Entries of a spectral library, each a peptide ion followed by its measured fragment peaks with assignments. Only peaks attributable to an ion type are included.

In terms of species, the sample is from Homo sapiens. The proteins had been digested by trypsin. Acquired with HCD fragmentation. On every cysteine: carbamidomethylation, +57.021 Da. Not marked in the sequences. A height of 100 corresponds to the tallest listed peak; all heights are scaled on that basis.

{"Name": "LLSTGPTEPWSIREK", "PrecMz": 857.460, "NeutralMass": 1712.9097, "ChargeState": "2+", "peak_mz": [129.1021, 130.0861, 147.1124, 171.1124, 181.0968, 199.1074, 199.1801, 201.1228, 227.1021, 227.1749, 238.1180, 256.1286, 296.1962, 310.1387, 314.2068, 328.1495, 397.2449, 432.2555, 545.3403, 621.8263, 632.3711, 650.3381, 700.8610, 744.3765, 800.9177, 818.4514, 898.4818, 915.5022, 1044.5450, 1145.5912, 1242.6432, 1299.6660, 1400.7123, 1487.7439], "ab": [7, 4, 5, 4, 5, 6, 36, 4, 5, 21, 4, 4, 6, 4, 7, 5, 4, 9, 4, 15, 12, 18, 11, 20, 5, 5, 5, 100, 11, 7, 37, 31, 9, 20], "assignment": ["y1-18", "y1-17", "y1", "PT-28 internal", "PT-18 internal", "PT internal", "a2", "LS internal", "EP internal", "b2", "TGP-18 internal", "TGP internal", "b3-18", "PTE-18 internal", "b3", "PTE internal", "b4-18", "y3", "y4", "y10^2", "y5", "y11^2", "y12^2", "y13^2", "y14^2", "y6", "y7-17", "y7", "y8", "y9", "y10", "y11", "y12", "y13"]}
Reliability: 99%